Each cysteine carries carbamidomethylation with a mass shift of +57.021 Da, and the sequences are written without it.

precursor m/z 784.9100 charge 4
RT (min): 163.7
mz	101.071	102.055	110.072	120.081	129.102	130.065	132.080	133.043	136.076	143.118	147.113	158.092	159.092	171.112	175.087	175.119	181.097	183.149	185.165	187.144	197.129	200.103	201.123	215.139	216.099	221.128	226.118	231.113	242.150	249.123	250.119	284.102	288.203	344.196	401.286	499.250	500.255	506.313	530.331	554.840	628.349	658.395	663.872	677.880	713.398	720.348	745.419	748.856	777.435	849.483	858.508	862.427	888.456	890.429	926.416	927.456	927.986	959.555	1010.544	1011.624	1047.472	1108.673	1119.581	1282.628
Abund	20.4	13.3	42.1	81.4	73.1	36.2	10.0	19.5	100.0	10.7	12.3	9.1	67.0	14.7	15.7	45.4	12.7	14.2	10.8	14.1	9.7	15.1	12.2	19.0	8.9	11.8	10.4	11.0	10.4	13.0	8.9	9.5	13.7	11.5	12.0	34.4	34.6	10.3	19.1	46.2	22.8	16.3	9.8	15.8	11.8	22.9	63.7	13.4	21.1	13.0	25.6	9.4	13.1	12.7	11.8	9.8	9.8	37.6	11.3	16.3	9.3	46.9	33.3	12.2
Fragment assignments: 175.119 y1; 288.203 y2; 401.286 y3; 530.331 y4; 658.395 y5; 745.419 y6; 858.508 y7; 959.555 y8; 1119.581 y9; 1282.628 y10; 628.349 b11++; 677.880 b12++; 713.398 b13++; 777.435 b14++; 158.092 y1-NH3; 101.071 imm Q; 102.055 imm E; 133.043 imm C(cam); 136.076 imm Y; 159.092 imm W
Rank 1: KVEKVDKDAELVAQWNYCTLSQEILR at M+1, probability 0.75; alternatively KVEKVDKDAELVAQWN[Deamidated]YCTLSQEILR, probability 0.15
Protein: Replication termination factor 2 (RTF2, Q9BY42); Location: 20-45; Observed mass: 3135.611 Da (M+1 peak)

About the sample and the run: The sample derives from Homo sapiens. Recorded for this sample: strain: ZR-75-1; material: cultured breast cancer cells; health: breast carcinoma cell line; method: label-free LC-MS/MS, Q Exactive. The proteins were cleaved with trypsin. Fragmentation | HCD.